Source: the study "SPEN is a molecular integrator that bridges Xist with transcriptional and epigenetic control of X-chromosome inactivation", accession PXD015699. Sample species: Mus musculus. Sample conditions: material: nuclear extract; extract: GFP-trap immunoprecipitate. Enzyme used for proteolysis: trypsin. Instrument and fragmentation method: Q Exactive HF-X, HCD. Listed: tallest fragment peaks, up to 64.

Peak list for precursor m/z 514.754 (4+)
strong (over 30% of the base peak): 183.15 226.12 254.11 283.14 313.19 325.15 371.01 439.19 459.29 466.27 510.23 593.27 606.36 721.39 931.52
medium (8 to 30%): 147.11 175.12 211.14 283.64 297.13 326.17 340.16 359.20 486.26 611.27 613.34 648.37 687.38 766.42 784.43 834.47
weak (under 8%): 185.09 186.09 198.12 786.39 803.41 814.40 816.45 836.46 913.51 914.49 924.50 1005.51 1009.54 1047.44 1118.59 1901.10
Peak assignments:
  784.43 y8
  340.16 b3
  175.12 y1
  687.38 y7
  613.34 y6-NH3
  766.42 y8-H2O
  359.20 y3
  1009.54 y10
Assignment: NPQMPQYTSPQPGSALSPR, probability 0.90
Mods: none
Calculated monoisotopic mass: 2054.9844 Da
Matched intensity: 7%
Bonds covered: 6 of 18
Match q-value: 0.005
Protein's organism: Mus musculus
Neutral mass: 2054.987 Da
Order not shown by the fragments: N1-Q3, M4-S9, P10-Q11, G13-L16, S17-P18